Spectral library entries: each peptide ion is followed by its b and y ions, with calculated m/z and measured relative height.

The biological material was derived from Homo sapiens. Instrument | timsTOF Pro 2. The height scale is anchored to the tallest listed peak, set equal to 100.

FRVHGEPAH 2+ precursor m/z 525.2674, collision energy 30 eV
304.177 | 49.8 b2; 324.167 | 42.3 y3; 403.245 | 59.2 b3; 453.209 | 26.4 y4
510.231 | 26.9 y5; 540.304 | 61.7 b4; 597.326 | 44.8 b5; 647.290 | 22.9 y6
726.368 | 100.0 b6; 746.358 | 30.3 y7; 823.421 | 19.9 b7; 894.458 | 51.2 b8

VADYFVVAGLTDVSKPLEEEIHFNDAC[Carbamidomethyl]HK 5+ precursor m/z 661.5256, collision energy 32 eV
286.140 | 30.2 b3; 444.202 | 34.4 y3; 449.203 | 32.8 b4; 514.722 | 72.0 y8^2
515.240 | 30.2 y4; 571.264 | 28.6 y9^2; 596.271 | 100.0 b5; 630.266 | 31.7 y5
695.340 | 54.0 b6; 700.307 | 48.1 y11^2; 744.309 | 30.2 y6; 764.828 | 38.6 y12^2
794.408 | 12.2 b7; 869.896 | 82.0 y14^2; 891.378 | 10.1 y7; 922.467 | 51.3 b9
933.944 | 32.3 y15^2; 977.460 | 30.2 y16^2; 1026.994 | 55.6 y17^2; 1028.437 | 21.7 y8
1135.031 | 28.1 y19^2; 1191.573 | 26.5 y20^2

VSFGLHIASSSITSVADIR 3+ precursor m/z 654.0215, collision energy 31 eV
288.203 | 47.4 y2; 403.230 | 32.7 y3; 474.267 | 35.9 y4; 573.336 | 54.5 y5
641.341 | 35.3 b6; 650.848 | 52.6 b13^2; 660.362 | 62.2 y13^2; 660.367 | 100.0 y6
754.425 | 46.1 b7; 761.415 | 28.9 y7; 825.462 | 12.8 b8; 874.499 | 5.8 y8
912.494 | 44.2 b9; 930.994 | 50.0 y18^2; 999.526 | 32.1 b10; 1199.642 | 38.5 b12

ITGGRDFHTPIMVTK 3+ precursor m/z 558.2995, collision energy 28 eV
248.160 | 45.6 y2; 344.707 | 48.9 y6^2; 442.722 | 83.9 b8^2; 463.760 | 69.4 y8^2
478.269 | 60.5 y4; 493.246 | 46.7 b9^2; 541.773 | 26.7 b10^2; 591.353 | 50.5 y5
598.315 | 51.7 b11^2; 600.310 | 27.8 b6; 663.835 | 33.3 b12^2; 688.406 | 100.0 y6
701.369 | 40.6 y12^2; 729.880 | 77.8 y13^2; 747.378 | 38.3 b7; 763.893 | 68.3 b14^2
780.404 | 94.4 y14^2; 789.454 | 28.3 y7; 884.437 | 91.1 b8; 926.513 | 56.1 y8
985.485 | 23.9 b9; 1326.662 | 10.0 b12

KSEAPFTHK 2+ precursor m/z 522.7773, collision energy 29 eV
284.172 | 20.9 y2; 385.219 | 81.9 y3; 416.214 | 73.3 b4; 513.267 | 100.0 b5
532.288 | 77.1 y4; 629.341 | 85.7 y5; 660.335 | 34.3 b6; 700.378 | 52.4 y6
761.383 | 35.2 b7; 829.420 | 50.5 y7; 898.442 | 8.6 b8; 916.452 | 73.3 y8

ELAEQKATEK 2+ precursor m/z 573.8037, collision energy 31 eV
276.155 | 100.0 y2; 314.171 | 51.4 b3; 377.203 | 93.3 y3; 448.240 | 68.6 y4
571.272 | 66.7 b5; 576.335 | 95.2 y5; 704.394 | 81.9 y6; 770.404 | 56.2 b7
833.436 | 73.3 y7; 871.452 | 75.2 b8; 904.473 | 68.6 y8; 1000.495 | 37.1 b9
1017.557 | 49.5 y9

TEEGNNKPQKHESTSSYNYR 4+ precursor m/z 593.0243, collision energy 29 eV
387.175 | 31.5 b7^2; 445.704 | 54.8 y7^2; 452.225 | 53.0 y3; 489.220 | 55.4 y8^2
499.731 | 42.3 b9^2; 615.289 | 75.0 y4; 622.271 | 67.9 y10^2; 686.318 | 31.0 y11^2
696.829 | 45.2 b12^2; 702.321 | 65.5 y5; 740.345 | 85.7 b13^2; 750.347 | 36.9 y12^2
773.342 | 38.1 b7; 789.353 | 100.0 y6; 798.874 | 42.8 y13^2; 862.921 | 39.9 y14^2
890.400 | 33.3 y7; 919.943 | 72.6 y15^2; 977.432 | 48.8 y8; 1005.475 | 28.6 y17^2
1106.475 | 26.8 y9; 1243.534 | 33.9 y10; 1499.687 | 25.0 y12